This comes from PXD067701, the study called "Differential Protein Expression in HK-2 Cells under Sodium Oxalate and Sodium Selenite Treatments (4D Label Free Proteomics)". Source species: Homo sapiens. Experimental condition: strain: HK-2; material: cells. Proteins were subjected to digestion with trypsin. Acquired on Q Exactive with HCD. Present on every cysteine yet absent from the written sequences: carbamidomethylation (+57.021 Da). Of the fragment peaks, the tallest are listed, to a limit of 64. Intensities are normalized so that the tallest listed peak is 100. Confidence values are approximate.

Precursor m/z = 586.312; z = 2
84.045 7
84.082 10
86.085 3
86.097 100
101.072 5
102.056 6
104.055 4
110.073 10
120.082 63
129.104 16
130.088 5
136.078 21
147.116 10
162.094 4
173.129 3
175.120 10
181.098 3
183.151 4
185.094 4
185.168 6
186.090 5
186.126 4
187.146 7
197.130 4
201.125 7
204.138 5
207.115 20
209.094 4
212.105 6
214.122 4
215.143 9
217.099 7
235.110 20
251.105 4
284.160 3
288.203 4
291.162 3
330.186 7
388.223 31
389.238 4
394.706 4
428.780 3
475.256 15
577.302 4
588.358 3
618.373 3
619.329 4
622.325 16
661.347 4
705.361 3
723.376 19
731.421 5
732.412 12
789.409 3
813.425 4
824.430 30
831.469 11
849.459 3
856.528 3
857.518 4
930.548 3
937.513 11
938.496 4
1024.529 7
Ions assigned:
m/z 86.097: immonium L/I
m/z 120.082: immonium F
m/z 388.223: y4+
m/z 824.430: y8+
m/z 235.110: b2+
m/z 207.115: a2+
m/z 723.376: y7+
m/z 129.104: y1-H2O+
m/z 622.325: y6+
m/z 475.256: y5+
m/z 937.513: y9+
m/z 147.116: y1+
m/z 84.082: immonium K-NH3
m/z 215.143: LT internal
m/z 201.125: SL internal
m/z 330.186: b3-H2O+
m/z 1024.529: y10+
m/z 187.146: LT-CO internal
m/z 217.099: b2-H2O+
m/z 130.088: y1-NH3+
m/z 204.138: y2+
m/z 185.094: SP internal
m/z 197.130: LT-H2O internal
m/z 186.126: y2-H2O+
m/z 577.302: prec-H2O++
m/z 173.129: SL-CO internal
m/z 291.162: y3+
m/z 705.361: y7-H2O+
Interpretation: FSLTTFSPSGK [near certain, 99%]
Modified residues: none
Chemical formula: C54H82N12O17
Calculated monoisotopic mass: 1170.5921 Da
Explained intensity: 70%
Bonds covered: 10 of 10
From protein: Proteasome subunit alpha type-2 (PSMA2, P25787)
Position in protein: 8-18
Neutral mass: 1170.609 Da
Termini: one end was not made by the enzyme